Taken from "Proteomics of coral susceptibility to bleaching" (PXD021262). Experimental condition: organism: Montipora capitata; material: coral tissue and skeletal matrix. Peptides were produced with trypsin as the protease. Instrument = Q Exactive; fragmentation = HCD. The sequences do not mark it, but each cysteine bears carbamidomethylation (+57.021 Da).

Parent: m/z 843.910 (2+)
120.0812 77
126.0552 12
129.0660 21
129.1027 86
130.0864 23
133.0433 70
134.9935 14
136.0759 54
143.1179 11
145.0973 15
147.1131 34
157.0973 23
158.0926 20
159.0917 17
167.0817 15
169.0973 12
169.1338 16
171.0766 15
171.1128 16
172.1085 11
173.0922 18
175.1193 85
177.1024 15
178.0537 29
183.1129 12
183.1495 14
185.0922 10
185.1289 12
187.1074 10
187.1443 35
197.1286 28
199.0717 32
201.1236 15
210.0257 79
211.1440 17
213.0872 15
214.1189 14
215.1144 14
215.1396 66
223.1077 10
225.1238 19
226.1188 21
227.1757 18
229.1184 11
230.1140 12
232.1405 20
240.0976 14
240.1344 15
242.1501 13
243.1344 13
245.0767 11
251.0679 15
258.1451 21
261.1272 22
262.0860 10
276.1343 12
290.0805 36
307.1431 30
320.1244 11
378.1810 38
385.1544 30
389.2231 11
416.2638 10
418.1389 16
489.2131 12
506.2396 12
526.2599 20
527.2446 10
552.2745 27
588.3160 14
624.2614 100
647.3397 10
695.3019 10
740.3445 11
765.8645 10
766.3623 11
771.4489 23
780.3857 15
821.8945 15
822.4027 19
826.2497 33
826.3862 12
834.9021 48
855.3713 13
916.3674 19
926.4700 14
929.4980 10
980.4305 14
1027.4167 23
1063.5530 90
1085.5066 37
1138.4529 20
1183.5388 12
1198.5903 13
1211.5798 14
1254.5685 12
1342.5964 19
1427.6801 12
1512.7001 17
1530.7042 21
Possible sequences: {"GVTSAADYEAVNAALGR with a sodium ion in place of a proton (+21.982 Da); the site is not settled": "low, 45%", "GVTSAADYEAVNAAIGR with a sodium ion in place of a proton (+21.982 Da); the site is not settled": "low, 45%"}
The I/L forms fit the peaks equally well.
Precursor neutral mass: 1685.805 Da
Assignments, taking the likeliest candidate: 175.1193 y1; 232.1405 y2; 416.2638 y4; 771.4489 y8; 1063.5530 y10; 765.8645 y15 2+; 157.0973 b2; 258.1451 b3; 624.2614 b7; 916.3674 b9; 1342.5964 b14; 1512.7001 b16; 158.0926 y1-NH3; 215.1144 y2-NH3; 1183.5388 y11-NH3; 1254.5685 y12-NH3; 240.1344 b3-H2O; 129.1027 a2; 834.9021 precursor-H2O 2+; 230.1140 int. SAA; 242.1501 int. ALG; 136.0759 immonium Y; 766.3623 y15 2+ isotope